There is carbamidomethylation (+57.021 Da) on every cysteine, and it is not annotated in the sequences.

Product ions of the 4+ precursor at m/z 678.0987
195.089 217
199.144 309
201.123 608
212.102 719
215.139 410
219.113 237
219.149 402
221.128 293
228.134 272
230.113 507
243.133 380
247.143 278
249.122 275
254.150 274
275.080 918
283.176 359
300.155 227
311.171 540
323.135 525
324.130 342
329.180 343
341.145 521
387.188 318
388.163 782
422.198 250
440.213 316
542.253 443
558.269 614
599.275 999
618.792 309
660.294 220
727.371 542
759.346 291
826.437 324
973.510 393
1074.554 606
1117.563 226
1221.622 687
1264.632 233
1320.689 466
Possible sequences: no confident match

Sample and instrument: Protein cleavage by trypsin. Fragmentation = HCD.